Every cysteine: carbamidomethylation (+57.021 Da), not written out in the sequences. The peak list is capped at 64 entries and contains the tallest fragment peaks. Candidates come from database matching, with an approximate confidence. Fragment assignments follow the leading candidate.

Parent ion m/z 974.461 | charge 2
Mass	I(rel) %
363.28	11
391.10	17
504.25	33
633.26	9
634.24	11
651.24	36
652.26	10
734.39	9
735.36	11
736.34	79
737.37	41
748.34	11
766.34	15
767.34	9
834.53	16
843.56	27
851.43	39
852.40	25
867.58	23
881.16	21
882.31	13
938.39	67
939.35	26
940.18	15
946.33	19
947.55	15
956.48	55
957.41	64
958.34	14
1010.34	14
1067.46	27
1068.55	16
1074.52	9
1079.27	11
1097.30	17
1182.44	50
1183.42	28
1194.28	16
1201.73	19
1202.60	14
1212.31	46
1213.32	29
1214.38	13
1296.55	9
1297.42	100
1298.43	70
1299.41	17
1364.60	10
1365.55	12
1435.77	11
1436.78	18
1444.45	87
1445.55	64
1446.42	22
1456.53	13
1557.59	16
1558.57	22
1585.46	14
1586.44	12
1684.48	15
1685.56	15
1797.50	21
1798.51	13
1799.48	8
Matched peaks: y3 391.10; y5 651.24; y7 851.43; y8 938.39; b10 1010.34; b11 1097.30; b13 1297.42; b15 1557.59; y5-H2O 633.26; y5-NH3 634.24; y5 13C 652.26; y7 13C 852.40; b13 13C 1298.43
Candidate peptides:
1. GSEAWIHSAASSLIM(ox)EDK [probable]
Modifications: oxidation on M15 | Elemental formula: C83H130N22O30S | Calculated monoisotopic mass: 1946.9044 Da | Matched intensity: 27% | Bonds covered: 4 of 17 | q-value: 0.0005 | Measured neutral mass: 1946.907 Da | Stretches of unproven order: G1-A10, S12-L13, I14-M15, E16-K18

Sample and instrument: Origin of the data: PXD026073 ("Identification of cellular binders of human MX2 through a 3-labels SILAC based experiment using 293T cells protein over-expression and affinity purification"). Species: Homo sapiens. Experimental condition: strain: 293T; material: cell lysate; extract: streptavidin affinity purification. Cleaved with trypsin. For these measurements the instrument was LTQ Orbitrap Velos. Fragment masses are of low resolution, good to about 0.5 m/z.